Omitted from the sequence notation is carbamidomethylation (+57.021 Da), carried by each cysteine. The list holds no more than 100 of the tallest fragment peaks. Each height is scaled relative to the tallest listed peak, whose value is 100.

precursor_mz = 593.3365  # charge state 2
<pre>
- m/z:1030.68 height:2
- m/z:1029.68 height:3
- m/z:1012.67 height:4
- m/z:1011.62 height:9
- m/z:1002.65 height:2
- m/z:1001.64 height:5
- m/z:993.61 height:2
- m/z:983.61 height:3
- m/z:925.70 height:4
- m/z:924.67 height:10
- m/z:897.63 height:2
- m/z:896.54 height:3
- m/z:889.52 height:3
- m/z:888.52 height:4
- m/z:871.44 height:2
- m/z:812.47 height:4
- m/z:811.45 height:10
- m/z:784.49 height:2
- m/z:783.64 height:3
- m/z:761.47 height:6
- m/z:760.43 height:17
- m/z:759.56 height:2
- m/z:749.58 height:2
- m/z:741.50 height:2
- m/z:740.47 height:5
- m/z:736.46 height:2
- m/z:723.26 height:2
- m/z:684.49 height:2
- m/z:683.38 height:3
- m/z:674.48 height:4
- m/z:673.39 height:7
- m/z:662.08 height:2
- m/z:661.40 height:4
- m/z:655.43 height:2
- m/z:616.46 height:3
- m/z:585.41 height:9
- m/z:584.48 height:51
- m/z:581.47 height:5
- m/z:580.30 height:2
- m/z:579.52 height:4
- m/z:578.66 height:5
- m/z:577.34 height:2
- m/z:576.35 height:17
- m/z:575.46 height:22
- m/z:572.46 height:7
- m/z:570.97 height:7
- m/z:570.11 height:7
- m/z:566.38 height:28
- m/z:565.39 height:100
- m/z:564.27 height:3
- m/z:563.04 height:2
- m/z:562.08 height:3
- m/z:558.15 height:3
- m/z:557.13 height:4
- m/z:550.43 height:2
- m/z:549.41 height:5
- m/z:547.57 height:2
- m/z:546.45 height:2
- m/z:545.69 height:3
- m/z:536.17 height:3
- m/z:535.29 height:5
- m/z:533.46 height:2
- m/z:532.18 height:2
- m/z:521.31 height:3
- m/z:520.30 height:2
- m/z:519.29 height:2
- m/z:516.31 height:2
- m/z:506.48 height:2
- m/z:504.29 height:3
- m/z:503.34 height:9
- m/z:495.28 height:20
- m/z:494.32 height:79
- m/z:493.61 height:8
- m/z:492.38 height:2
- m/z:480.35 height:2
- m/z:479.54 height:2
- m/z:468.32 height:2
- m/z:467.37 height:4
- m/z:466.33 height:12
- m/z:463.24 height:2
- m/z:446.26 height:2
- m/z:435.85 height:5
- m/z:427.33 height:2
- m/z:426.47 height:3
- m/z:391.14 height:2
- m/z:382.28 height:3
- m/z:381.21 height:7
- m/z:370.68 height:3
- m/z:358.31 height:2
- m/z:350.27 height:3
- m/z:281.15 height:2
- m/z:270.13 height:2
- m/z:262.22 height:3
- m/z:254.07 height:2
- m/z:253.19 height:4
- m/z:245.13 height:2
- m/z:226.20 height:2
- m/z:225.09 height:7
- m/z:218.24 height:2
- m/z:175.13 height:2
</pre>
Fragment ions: y2 +SR = 262.22 | y4 +AL = 446.26 | y5 +G = 503.34 | y6 +L = 616.46 | y7 +G = 673.39 | y8 +S = 760.43 | y9 +Q = 888.52 | y10 +I = 1001.64 | b6 = 683.38 | b7 +G = 740.47 | b8 +A = 811.45 | b9 +L = 924.67 | b10 +S = 1011.62 | y2-NH3 = 245.13 | y9-NH3 = 871.44 | b2-NH3 = 281.15 | a9 = 896.54 | precursor-H2O++ = 584.48 | y5 isotope = 504.29 | y7 isotope = 674.48 | b7 isotope = 741.50 | y8 isotope = 761.47 | b8 isotope = 812.47 | y9 isotope = 889.52 | b9 isotope = 925.70 | y10 isotope = 1002.65 | b10 isotope = 1012.67
Assignment: (fo)-RIQSGLGALSR (0.85); another sequence or form (0.15)
PTMs: formylation on the N-terminus | Molecular formula: C49H88N18O16 | Precursor mass error: -3.5 ppm | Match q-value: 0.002 | Taxon: Homo sapiens | Measured neutral mass: 1184.658 Da

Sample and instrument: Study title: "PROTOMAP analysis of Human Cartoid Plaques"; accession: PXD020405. Sampled organism(s): Homo sapiens. The sample: material: carotid atherosclerotic plaque tissue; clinical group: carotid atherosclerosis; method: SDS-PAGE in-gel tryptic digest, label-free LC-MS/MS; fraction: gel band 14. The digest was prepared with trypsin. Fragmentation type: CID. Fragment tolerance: 0.5 m/z.